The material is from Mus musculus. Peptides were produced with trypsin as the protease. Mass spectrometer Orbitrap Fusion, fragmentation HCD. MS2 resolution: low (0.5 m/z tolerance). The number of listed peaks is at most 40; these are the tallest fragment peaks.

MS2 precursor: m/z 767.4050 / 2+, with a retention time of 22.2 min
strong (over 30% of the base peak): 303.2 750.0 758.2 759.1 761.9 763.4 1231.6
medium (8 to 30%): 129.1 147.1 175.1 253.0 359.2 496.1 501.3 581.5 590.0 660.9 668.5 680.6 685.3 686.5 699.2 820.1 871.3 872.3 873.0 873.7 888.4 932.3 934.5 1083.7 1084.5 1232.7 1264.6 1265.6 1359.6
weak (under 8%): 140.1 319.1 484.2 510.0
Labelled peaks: 175.1 is y(1), 303.2 is y(2), 934.5 is y(9), 1264.6 is y(13), 501.3 is b(5), 1231.6 is b(13), 1359.6 is b(14), 680.6 is b(14)++, 253.0 is b(2)-NH3, 484.2 is b(5)-NH3, 758.2 is parent-H2O++, 1232.7 is b(13) isotope, 1265.6 is y(13) isotope
Interpretation: LRGSSVASSVASEQR
Confidence: 0.99
Modifications: none
Chemical formula: C61H108N22O24
Precursor mass error: +3.1 ppm
Explained intensity: 38%
From protein: MKIAA0297 protein (Tecpr2, Q6ZQE1)
Organism: Mus musculus
Stretches of unproven order: L1-R2, G3-S5, A7-E13